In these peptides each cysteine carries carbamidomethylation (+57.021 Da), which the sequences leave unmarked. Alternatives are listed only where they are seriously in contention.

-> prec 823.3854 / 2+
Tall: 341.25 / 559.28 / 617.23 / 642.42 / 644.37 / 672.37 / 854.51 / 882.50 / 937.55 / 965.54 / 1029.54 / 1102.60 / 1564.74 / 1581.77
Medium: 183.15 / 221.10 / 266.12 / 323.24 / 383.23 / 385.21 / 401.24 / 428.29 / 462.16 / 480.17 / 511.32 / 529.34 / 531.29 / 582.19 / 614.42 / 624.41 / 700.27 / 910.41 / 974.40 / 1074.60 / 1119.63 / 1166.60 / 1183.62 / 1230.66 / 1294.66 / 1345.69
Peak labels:
- y(3), 480.17
- y(4), 617.23
- y(7), 974.40
- b(5), 559.28
- b(6), 672.37
- b(7)^2+, 385.21
- b(8), 882.50
- b(9), 1029.54
- b(10), 1166.60
- b(11), 1294.66
- y(3)-H2O, 462.16
- y(5)-CH4SO, 700.27
- y(7)-CH4SO, 910.41
- b(9)-CH4SO, 965.54
- b(10)-CH4SO, 1102.60
- b(11)-CH4SO, 1230.66
- b(12)-CH4SO, 1345.69
- a(5), 531.29
- a(6), 644.37
- a(8), 854.51
Peptide: RSVSELPIM[+15.9949]HQDW[+31.9898] (fairly confident)
Mods: oxidation on M9 and dioxidation on W13 | Theoretical neutral mass: 1644.7566 Da | Mass error: -0.2 ppm | Intensity explained: 61% | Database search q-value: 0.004 | Residues whose order the peaks leave open: R1-E5, D12-W13

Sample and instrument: Sample from Caenorhabditis elegans. Recorded for this sample: strain: syp-4::ha(ie29); gfp::cosa-1(meIs8); genotype: HA-tagged SYP-4, GFP-tagged COSA-1; material: meiotic nuclei from germline; time: young adult (48 hours after L1); medium: peptone-enriched nematode growth medium with E. coli OP50; treatment: bait: anti-HA antibody (SYP-4::HA); extract: anti-HA immunoprecipitation, in-gel digestion. Proteolytic enzyme: chymotrypsin.